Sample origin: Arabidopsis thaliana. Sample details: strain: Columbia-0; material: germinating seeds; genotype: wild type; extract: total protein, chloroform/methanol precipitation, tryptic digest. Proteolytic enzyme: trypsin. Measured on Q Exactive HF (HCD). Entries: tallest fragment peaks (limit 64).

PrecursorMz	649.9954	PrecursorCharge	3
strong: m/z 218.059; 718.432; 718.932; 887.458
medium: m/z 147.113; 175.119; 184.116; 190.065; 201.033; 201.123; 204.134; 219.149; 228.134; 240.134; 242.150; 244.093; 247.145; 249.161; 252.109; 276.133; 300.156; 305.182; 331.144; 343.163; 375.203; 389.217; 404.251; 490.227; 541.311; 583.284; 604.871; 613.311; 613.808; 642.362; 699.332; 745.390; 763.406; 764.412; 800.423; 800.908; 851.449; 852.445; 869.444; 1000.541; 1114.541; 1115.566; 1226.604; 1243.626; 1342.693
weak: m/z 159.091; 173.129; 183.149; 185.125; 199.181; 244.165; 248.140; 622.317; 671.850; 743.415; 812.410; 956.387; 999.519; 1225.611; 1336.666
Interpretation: GC(cam)LQFVQDISGTTHVTGK
Probability: 99%
Alternatives: -
Elemental formula: C83H134N24O28S | Calculated monoisotopic mass: 1946.9520 Da | Backbone bonds with an ion: 15 of 17 | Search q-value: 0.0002 | Measured neutral mass: 1946.964 Da
Peaks accounted for: 147.113 is y1, 190.065 is a2, 204.134 is y2, 218.059 is b2, 305.182 is y3, 331.144 is b3, 343.163 is VQD internal, 375.203 is QFV internal, 389.217 is LQF internal, 404.251 is y4, 490.227 is FVQD internal, 541.311 is y5, 613.311 is y12-H2O²⁺, 613.808 is y12-NH3²⁺, 622.317 is y12²⁺, 642.362 is y6, 671.850 is y13²⁺, 745.390 is y14²⁺, 800.423 is y8, 800.908 is y15-NH3²⁺, 869.444 is y9-H2O, 887.458 is y9, 1000.541 is y10, 1115.566 is y11, 1225.611 is y12-H2O, 1226.604 is y12-NH3, 1243.626 is y12, 1342.693 is y13